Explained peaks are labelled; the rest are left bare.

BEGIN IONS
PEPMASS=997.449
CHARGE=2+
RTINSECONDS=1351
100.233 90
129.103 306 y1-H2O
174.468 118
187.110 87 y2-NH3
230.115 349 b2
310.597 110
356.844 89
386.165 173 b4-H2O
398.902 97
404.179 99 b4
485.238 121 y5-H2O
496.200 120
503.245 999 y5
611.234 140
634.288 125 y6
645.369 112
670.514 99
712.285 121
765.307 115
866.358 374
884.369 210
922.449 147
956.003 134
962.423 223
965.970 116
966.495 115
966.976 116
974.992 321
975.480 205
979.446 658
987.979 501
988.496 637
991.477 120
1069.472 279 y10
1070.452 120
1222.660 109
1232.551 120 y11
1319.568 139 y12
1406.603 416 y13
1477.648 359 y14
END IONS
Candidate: TQSSIASSYGYNTMPDSGK - 90%
Modifications: none | Calculated mass: 1992.8735 Da | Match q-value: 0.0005 | Protein match: DUF4352 domain-containing protein (MMP0181, Q6M0T7) | Protein's organism: Methanococcus maripaludis | Neutral mass: 1992.883 Da

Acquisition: Organisms in this study: Nitratidesulfovibrio vulgaris str. Hildenborough and Methanococcus maripaludis S2. Proteolysis was carried out with trypsin. For these measurements the instrument was Orbitrap Exploris 480 and fragmentation was done by HCD.